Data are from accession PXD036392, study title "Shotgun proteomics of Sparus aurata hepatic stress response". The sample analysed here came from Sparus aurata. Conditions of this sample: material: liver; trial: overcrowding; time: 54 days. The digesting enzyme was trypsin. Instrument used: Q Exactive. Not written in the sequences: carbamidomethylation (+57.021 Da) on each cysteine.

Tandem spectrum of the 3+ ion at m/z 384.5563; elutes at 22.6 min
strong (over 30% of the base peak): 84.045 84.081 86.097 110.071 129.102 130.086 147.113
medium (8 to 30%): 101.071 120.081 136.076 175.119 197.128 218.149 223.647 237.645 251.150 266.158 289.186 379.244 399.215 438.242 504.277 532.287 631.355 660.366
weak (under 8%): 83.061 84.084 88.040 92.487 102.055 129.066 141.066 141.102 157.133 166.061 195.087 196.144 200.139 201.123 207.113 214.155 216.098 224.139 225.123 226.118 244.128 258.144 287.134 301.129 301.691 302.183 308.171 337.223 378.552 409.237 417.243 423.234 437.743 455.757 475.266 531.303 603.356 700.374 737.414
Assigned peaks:
147.11  y1 +K
218.15  y2 +A
289.19  y3 +A
417.24  y4 +Q
504.28  y5 +S
660.37  y7 +GV
399.22  y8²⁺ +H
455.76  y9²⁺ +L
129.10  y1-H2O
130.09  y1-NH3
200.14  y2-H2O
201.12  y2-NH3
244.13  y5-NH3²⁺
224.14  b2-H2O
225.12  b2-NH3
337.22  b3-H2O
475.27  b4-NH3
237.65  b4-H2O²⁺
531.30  b5-H2O
532.29  b5-NH3
266.16  b5-H2O²⁺
631.36  b6-NH3
423.23  b8-H2O²⁺
101.07  a1
214.16  a2
378.55  prec-H2O³⁺
195.09  internal HG
216.10  internal SQ
251.15  internal LH
287.13  internal SQA
308.17  internal LHG
84.05  imm. Q-NH3
84.08  imm. K-NH3
86.10  imm. L/I
110.07  imm. H
Potential peptides:
  QLLHGVSQAAK (99%)
Formula: C50H86N16O15; Intensity explained: 73%; Backbone bonds with an ion: 8 of 10; Source protein: Lysosomal Pro-X carboxypeptidase (PRCP, A0A671TDH1); Species: Sparus aurata; Order taken from the database: Q1-L2, G5-V6